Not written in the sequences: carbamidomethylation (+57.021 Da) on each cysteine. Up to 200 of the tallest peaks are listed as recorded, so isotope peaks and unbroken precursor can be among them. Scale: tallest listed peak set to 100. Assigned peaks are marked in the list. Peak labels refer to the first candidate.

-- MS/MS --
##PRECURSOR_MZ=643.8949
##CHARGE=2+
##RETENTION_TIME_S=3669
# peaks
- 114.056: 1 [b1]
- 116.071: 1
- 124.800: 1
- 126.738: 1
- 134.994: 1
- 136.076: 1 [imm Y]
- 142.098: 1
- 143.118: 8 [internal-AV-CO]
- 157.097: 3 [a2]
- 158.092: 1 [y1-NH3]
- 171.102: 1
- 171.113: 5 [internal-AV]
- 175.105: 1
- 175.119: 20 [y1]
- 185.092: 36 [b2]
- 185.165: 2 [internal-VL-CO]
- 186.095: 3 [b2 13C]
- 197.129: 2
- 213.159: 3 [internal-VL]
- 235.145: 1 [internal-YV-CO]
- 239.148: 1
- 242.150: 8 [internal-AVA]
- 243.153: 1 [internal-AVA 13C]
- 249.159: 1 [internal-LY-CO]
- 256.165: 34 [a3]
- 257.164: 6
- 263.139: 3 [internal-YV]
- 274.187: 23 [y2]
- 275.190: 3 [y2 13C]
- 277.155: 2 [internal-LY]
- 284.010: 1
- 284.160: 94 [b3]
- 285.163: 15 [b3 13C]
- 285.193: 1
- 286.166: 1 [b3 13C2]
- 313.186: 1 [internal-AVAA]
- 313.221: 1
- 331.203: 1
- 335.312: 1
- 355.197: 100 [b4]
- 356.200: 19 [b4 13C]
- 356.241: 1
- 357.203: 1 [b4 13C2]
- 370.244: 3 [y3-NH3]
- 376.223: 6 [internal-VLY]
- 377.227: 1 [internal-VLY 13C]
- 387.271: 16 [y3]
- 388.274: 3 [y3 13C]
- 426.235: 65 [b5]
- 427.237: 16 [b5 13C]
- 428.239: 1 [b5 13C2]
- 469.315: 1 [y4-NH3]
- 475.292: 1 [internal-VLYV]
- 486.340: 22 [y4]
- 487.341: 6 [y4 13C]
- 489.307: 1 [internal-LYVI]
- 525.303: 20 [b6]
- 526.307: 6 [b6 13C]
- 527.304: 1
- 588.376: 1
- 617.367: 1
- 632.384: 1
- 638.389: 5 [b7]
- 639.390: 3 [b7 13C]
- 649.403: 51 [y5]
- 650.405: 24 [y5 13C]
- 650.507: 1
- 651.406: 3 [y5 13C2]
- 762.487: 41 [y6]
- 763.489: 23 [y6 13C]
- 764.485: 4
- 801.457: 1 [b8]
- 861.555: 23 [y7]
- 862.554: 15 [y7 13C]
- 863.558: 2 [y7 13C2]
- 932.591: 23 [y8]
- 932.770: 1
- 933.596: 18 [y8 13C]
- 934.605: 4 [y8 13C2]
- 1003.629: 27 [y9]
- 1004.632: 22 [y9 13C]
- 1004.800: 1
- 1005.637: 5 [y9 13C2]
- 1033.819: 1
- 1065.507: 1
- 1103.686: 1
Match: (+42.01)-AAVAAVLYVIVR (99%)
Modifications: acetylation on the N-terminus | Precursor error: -0.4 ppm | Explained intensity: 96% | Precursor neutral mass: 1285.775 Da

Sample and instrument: The sample was obtained from Homo sapiens. Fragmentation mode: HCD.